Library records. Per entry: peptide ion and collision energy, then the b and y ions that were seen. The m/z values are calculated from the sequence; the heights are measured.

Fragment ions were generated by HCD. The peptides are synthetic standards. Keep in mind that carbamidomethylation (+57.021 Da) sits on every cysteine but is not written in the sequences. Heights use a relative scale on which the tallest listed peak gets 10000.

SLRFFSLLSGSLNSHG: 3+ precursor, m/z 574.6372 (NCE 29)
201.123 <1333> (b2)
213.098 <1476> (y2)
300.130 <1114> (y3)
369.700 <475> (b6^2)
379.675 <598> (y8^2)
414.173 <2164> (y4)
426.242 <709> (b7^2)
482.784 <490> (b8^2)
526.300 <1018> (b9^2)
527.257 <1220> (y5)
614.289 <1687> (y6)
651.361 <903> (b5)
671.311 <5151> (y7)
738.393 <3008> (b6)
758.343 <9438> (y8)
851.477 <10000> (b7)
871.427 <1331> (y9)
964.561 <2727> (b8)

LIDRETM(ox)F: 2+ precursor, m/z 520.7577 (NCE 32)
166.086 <2915> (y1)
227.175 <1530> (b2)
313.122 <860> (y2)
364.701 <575> (b6^2)
414.169 <282> (y3)
498.303 <366> (b4)
627.346 <1049> (b5)
699.313 <1138> (y5)
728.394 <3748> (b6)
814.340 <10000> (y6)
875.429 <3049> (b7)
927.424 <3228> (y7)

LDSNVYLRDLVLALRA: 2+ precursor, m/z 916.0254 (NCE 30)
246.156 <241> (y2)
316.150 <89> (b3)
359.240 <207> (y3)
430.193 <253> (b4)
430.277 <335> (y4)
513.825 <43> (y9^2)
529.262 <319> (b5)
543.361 <308> (y5)
570.367 <134> (y10^2)
595.314 <119> (b10^2)
642.430 <159> (y6)
644.848 <246> (b11^2)
651.898 <168> (y11^2)
692.325 <71> (b6)
701.432 <159> (y12^2)
736.909 <104> (b13^2)
755.514 <1263> (y7)
758.454 <65> (y13^2)
793.451 <129> (b14^2)
801.970 <10000> (y14^2)
805.409 <46> (b7)
870.541 <387> (y8)
871.502 <1176> (b15^2)
961.510 <157> (b8)
1076.537 <783> (b9)
1189.621 <138> (b10)
1288.690 <315> (b11)
1401.774 <246> (b12)
1472.811 <206> (b13)
1585.895 <111> (b14)

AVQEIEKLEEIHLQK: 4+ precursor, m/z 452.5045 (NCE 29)
147.113 <4873> (y1)
171.113 <6787> (b2)
263.161 <1357> (y4^2)
275.171 <1956> (y2)
299.171 <854> (b3)
319.703 <2129> (y5^2)
388.255 <2131> (y3)
399.721 <3843> (b7^2)
422.907 <1321> (y10^3)
448.745 <1984> (y7^2)
460.601 <1135> (y11^3)
505.287 <2458> (y8^2)
525.314 <3528> (y4)
541.298 <10000> (b5)
546.302 <2878> (y13^3)
554.302 <1448> (b14^3)
569.335 <3638> (y9^2)
579.324 <994> (y14^3)
633.856 <2384> (y10^2)
638.398 <1245> (y5)
690.398 <4409> (y11^2)
754.920 <3689> (y12^2)
767.441 <1836> (y6)
896.484 <1821> (y7)
1009.568 <1506> (y8)